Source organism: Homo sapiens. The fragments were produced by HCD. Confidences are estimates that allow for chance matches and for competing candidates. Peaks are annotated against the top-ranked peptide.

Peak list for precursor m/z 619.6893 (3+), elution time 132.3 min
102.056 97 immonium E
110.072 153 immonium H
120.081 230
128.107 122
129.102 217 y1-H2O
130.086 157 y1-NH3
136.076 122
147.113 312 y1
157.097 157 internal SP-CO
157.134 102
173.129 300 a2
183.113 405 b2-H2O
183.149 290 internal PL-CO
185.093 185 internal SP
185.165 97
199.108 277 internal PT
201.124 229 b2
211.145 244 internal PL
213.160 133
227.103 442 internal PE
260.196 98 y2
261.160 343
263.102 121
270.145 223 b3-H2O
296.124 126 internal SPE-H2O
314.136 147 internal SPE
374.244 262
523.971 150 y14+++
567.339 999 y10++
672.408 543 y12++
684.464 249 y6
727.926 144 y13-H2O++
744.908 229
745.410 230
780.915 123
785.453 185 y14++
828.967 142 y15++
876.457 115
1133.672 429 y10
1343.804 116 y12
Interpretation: VTSPEPLPTNHPLLTLK
Probability: 90%
Chemical formula: C85H141N21O25
Monoisotopic mass: 1856.0407 Da
Precursor mass error: +2.9 ppm
Bond coverage: 7 of 16
From protein: Glyoxylate reductase/hydroxypyruvate reductase (GRHPR, Q9UBQ7)
Species: Homo sapiens